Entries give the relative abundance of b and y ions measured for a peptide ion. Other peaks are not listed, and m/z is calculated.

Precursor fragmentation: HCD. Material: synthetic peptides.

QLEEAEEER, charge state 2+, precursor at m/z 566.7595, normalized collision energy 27
pico m/z 175.12, int. 14 = y1
pico m/z 242.15, int. 24 = b2
pico m/z 304.16, int. 27 = y2
pico m/z 317.15, int. 3 = y5^2
pico m/z 371.19, int. 7 = b3
pico m/z 381.67, int. 2 = y6^2
pico m/z 433.20, int. 39 = y3
pico m/z 446.19, int. 6 = y7^2
pico m/z 500.24, int. 2 = b4
pico m/z 502.73, int. 2 = y8^2
pico m/z 562.25, int. 60 = y4
pico m/z 633.28, int. 92 = y5
pico m/z 762.33, int. 65 = y6
pico m/z 829.36, int. 1 = b7
pico m/z 891.37, int. 100 = y7
pico m/z 1004.45, int. 10 = y8

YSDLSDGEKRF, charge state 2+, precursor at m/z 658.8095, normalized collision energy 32
pico m/z 166.09, int. 3 = y1
pico m/z 251.10, int. 15 = b2
pico m/z 322.19, int. 6 = y2
pico m/z 366.13, int. 51 = b3
pico m/z 376.19, int. 2 = y6^2
pico m/z 419.71, int. 11 = y7^2
pico m/z 450.28, int. 22 = y3
pico m/z 476.25, int. 19 = y8^2
pico m/z 479.21, int. 3 = b4
pico m/z 533.76, int. 19 = y9^2
pico m/z 576.27, int. 6 = b10^2
pico m/z 577.28, int. 33 = y10^2
pico m/z 579.32, int. 3 = y4
pico m/z 636.35, int. 46 = y5
pico m/z 751.37, int. 31 = y6
pico m/z 838.41, int. 100 = y7
pico m/z 951.49, int. 30 = y8
pico m/z 1066.52, int. 43 = y9
pico m/z 1153.55, int. 28 = y10

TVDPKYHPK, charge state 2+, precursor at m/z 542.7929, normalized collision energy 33
pico m/z 147.11, int. 34 = y1
pico m/z 201.12, int. 52 = b2
pico m/z 244.17, int. 74 = y2
pico m/z 316.15, int. 31 = b3
pico m/z 385.22, int. 84 = y6^2
pico m/z 442.73, int. 33 = y7^2
pico m/z 769.44, int. 100 = y6
pico m/z 841.42, int. 37 = b7
pico m/z 884.46, int. 64 = y7

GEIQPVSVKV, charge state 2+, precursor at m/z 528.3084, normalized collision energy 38
pico m/z 118.09, int. 3 = y1
pico m/z 187.07, int. 70 = b2
pico m/z 246.18, int. 78 = y2
pico m/z 300.16, int. 24 = b3
pico m/z 314.71, int. 5 = y6^2
pico m/z 345.25, int. 14 = y3
pico m/z 428.21, int. 2 = b4
pico m/z 432.28, int. 43 = y4
pico m/z 531.35, int. 10 = y5
pico m/z 628.40, int. 100 = y6
pico m/z 756.46, int. 4 = y7
pico m/z 869.55, int. 5 = y8

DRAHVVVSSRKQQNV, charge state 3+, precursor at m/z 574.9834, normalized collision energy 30
pico m/z 232.13, int. 17 = y2
pico m/z 290.15, int. 75 = b5^2
pico m/z 339.69, int. 100 = b6^2
pico m/z 389.22, int. 49 = b7^2
pico m/z 480.23, int. 57 = b4
pico m/z 554.30, int. 26 = b10^2
pico m/z 579.30, int. 52 = b5
pico m/z 618.35, int. 43 = b11^2
pico m/z 678.37, int. 26 = b6
pico m/z 682.38, int. 38 = b12^2
pico m/z 746.41, int. 75 = b13^2
pico m/z 946.51, int. 34 = y8
pico m/z 1045.57, int. 35 = y9

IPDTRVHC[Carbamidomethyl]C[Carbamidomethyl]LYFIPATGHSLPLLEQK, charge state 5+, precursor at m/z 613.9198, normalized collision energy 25
pico m/z 147.11, int. 2 = y1
pico m/z 211.14, int. 1 = b2
pico m/z 259.15, int. 1 = y4^2
pico m/z 275.17, int. 4 = y2
pico m/z 326.17, int. 1 = b3
pico m/z 327.16, int. 1 = b8^3
pico m/z 364.22, int. 7 = y6^2
pico m/z 380.51, int. 1 = b9^3
pico m/z 404.21, int. 2 = y3
pico m/z 418.20, int. 2 = b10^3
pico m/z 420.76, int. 1 = y7^2
pico m/z 464.26, int. 32 = y13^3
pico m/z 472.56, int. 3 = b11^3
pico m/z 490.24, int. 1 = b8^2
pico m/z 501.96, int. 1 = y14^3
pico m/z 517.30, int. 3 = y4
pico m/z 521.58, int. 1 = b12^3
pico m/z 532.81, int. 1 = y9^2
pico m/z 561.32, int. 1 = y10^2
pico m/z 570.26, int. 5 = b9^2
pico m/z 583.32, int. 1 = b5
pico m/z 611.84, int. 5 = y11^2
pico m/z 626.80, int. 18 = b10^2
pico m/z 630.38, int. 1 = y5
pico m/z 647.36, int. 6 = y12^2
pico m/z 695.89, int. 100 = y13^2
pico m/z 708.33, int. 42 = b11^2
pico m/z 727.43, int. 9 = y6
pico m/z 742.69, int. 1 = b19^3
pico m/z 752.43, int. 2 = y14^2
pico m/z 780.39, int. 1 = b20^3
pico m/z 781.87, int. 50 = b12^2
pico m/z 819.45, int. 1 = b7
pico m/z 825.96, int. 1 = y15^2
pico m/z 838.41, int. 6 = b13^2
pico m/z 907.50, int. 1 = y16^2
pico m/z 927.55, int. 1 = y8
pico m/z 1064.61, int. 1 = y9
pico m/z 1121.63, int. 1 = y10
pico m/z 1222.68, int. 1 = y11

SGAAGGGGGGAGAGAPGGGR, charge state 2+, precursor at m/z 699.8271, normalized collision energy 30
pico m/z 216.10, int. 19 = b3
pico m/z 287.14, int. 6 = b4
pico m/z 344.16, int. 4 = b5
pico m/z 401.18, int. 5 = b6
pico m/z 443.24, int. 100 = y5
pico m/z 514.27, int. 10 = y6
pico m/z 556.76, int. 14 = y16^2
pico m/z 571.29, int. 37 = y7
pico m/z 592.28, int. 14 = y17^2
pico m/z 642.33, int. 13 = y8
pico m/z 699.35, int. 87 = y9
pico m/z 770.39, int. 20 = y10
pico m/z 827.41, int. 25 = y11
pico m/z 884.43, int. 26 = y12
pico m/z 941.45, int. 26 = y13
pico m/z 956.42, int. 11 = b15
pico m/z 998.48, int. 29 = y14
pico m/z 1055.50, int. 37 = y15
pico m/z 1112.52, int. 49 = y16
pico m/z 1183.56, int. 8 = y17